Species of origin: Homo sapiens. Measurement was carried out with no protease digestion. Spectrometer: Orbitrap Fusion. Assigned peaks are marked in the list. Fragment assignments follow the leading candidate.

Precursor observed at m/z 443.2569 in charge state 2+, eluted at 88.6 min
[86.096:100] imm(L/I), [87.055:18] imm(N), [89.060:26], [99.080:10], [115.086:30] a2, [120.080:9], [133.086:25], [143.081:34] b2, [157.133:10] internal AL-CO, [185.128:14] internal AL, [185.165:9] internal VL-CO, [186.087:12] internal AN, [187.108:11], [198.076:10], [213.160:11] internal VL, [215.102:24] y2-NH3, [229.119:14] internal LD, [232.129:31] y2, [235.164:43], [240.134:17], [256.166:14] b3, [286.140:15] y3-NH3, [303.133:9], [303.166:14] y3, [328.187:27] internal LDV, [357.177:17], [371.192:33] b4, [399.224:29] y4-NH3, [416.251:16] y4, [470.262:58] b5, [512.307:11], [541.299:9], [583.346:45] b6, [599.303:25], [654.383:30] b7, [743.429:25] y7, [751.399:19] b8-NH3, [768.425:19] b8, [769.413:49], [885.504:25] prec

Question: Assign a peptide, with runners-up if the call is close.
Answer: AALDVLANV
Confidence in the match: firm, 99%

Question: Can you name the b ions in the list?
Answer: b2, b3, b4, b5, b6, b7 and b8.

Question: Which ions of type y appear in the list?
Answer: y2, y3, y4 and y7.

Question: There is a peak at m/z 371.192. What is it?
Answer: Ion b4 is the peak at m/z 371.192: the first 4 residues (AALD), charge 1+.